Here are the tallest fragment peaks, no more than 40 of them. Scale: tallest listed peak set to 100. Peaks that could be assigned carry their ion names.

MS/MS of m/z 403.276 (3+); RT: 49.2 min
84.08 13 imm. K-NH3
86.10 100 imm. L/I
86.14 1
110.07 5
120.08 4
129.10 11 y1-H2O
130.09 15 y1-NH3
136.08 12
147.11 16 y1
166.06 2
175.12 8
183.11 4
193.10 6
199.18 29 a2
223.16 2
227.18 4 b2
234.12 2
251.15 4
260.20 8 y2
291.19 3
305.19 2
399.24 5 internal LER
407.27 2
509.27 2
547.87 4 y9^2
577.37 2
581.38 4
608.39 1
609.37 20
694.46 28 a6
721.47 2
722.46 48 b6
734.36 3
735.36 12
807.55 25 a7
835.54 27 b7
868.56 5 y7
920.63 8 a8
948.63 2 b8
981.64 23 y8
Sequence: LILERPLLIK
Probability: 0.99
Mods: none | Formula: C58H106N14O13 | Intensity explained: 78% | Protein match: Uncharacterized protein (FUT82_03980, A0A0B7GXF1) | Position in protein: 156-165 | Observed mass: 1206.806 Da | Order taken from the database: E4-P6

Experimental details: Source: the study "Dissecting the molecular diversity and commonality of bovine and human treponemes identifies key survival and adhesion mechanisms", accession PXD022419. Experimental condition: organism: Treponema phagedenis; material: cell pellet. The enzyme used for digestion was trypsin. The experiment used Q Exactive as its mass spectrometer.